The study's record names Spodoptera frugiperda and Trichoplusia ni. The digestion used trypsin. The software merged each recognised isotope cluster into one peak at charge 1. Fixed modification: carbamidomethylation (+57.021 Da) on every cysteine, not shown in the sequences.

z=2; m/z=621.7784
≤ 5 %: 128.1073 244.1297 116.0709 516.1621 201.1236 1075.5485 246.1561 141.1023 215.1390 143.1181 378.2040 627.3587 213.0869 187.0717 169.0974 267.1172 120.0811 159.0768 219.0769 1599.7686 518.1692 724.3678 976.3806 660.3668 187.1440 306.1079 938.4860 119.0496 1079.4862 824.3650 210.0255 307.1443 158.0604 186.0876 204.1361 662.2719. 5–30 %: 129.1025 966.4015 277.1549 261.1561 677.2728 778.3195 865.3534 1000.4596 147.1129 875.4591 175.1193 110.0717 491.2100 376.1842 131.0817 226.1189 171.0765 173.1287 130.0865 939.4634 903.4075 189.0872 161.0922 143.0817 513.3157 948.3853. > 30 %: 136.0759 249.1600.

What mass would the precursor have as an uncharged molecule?
Taking the proton mass 1.00728 off the m/z and then multiplying by 2 gives 1241.542 Da.

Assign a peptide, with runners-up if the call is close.
YLTSTGEDDNK (firm)

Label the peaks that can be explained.
129.1025 y1-H2O
130.0865 y1-NH3
131.0817 TG-CO internal
136.0759 Imm-Y
147.1129 y1
159.0768 TG internal
161.0922 TS-CO internal
171.0765 TS-H2O internal
187.0717 GE internal
187.1440 LT-CO internal
189.0872 TS internal
215.1390 LT internal
244.1297 y2-NH3
249.1600 a2
261.1561 y2
277.1549 b2
376.1842 y3
378.2040 b3
491.2100 y4
677.2728 y6
778.3195 y7
865.3534 y8
948.3853 y9-H2O
966.4015 y9
1079.4862 y10

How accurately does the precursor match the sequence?
The mass error is +0.9 ppm, as the calculated m/z is 621.7779.

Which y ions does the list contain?
y1, y2, y3, y4, y6, y7, y8, y9 and y10.

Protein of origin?
Apoptotic protease-activating factor 1 (LOC118276327, A0A9R0EDU3, Spodoptera frugiperda), residues 460 to 470; it is shared, with other genes numbering 1.